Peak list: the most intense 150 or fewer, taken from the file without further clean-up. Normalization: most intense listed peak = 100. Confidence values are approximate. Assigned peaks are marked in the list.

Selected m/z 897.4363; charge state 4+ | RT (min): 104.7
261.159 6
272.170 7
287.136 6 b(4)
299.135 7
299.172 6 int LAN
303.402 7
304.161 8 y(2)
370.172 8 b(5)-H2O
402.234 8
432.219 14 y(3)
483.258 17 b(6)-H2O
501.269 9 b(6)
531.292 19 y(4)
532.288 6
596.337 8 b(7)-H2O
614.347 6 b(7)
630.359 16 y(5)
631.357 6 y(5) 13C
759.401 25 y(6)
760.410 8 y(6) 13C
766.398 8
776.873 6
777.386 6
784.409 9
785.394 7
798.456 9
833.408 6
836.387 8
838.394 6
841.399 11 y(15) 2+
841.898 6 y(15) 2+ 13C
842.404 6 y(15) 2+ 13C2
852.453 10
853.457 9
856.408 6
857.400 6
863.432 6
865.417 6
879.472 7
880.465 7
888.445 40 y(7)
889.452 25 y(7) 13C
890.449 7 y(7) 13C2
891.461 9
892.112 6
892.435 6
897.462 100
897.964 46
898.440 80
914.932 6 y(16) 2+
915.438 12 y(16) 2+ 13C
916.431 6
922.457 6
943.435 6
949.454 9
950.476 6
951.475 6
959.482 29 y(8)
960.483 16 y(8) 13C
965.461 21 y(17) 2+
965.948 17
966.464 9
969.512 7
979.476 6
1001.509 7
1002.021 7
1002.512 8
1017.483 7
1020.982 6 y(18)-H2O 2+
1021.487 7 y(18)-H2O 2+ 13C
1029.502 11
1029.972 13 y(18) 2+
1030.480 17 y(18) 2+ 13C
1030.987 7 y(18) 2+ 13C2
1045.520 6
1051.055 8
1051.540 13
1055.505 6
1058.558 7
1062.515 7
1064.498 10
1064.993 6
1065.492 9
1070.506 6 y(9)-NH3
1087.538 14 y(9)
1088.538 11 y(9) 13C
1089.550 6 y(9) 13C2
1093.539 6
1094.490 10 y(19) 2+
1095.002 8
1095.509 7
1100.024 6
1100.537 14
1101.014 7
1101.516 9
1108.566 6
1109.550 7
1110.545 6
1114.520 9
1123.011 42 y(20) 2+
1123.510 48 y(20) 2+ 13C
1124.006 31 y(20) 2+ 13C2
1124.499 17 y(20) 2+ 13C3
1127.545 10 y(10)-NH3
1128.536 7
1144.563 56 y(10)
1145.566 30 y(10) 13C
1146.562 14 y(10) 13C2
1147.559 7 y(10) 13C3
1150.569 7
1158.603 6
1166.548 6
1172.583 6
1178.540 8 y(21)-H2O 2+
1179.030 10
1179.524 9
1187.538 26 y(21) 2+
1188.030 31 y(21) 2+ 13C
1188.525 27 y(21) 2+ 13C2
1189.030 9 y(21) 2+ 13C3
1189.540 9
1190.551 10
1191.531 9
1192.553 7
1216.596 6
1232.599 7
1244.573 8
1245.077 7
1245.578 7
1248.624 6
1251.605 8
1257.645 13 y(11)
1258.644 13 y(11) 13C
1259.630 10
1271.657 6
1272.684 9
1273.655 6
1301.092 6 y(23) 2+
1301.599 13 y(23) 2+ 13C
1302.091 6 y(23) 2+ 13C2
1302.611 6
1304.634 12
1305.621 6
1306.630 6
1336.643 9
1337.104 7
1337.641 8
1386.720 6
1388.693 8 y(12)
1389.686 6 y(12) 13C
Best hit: ASGATILSTLANLEGEETFEAAMLGQAEEVVQER plus a sodium ion in place of a proton (+21.982 Da), site not determined - 90%
Protein: T-complex protein 1 subunit alpha (TCP1, P17987)

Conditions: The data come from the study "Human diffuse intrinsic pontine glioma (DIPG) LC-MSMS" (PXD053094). The biological material was derived from Homo sapiens. Recorded for this sample: material: anti-Flag immunoprecipitate from whole-cell lysate; extract: Flag affinity pull-down, SDS-PAGE gel bands. The peptides come from proteins digested with trypsin. Acquisition: HCD on Q Exactive HF.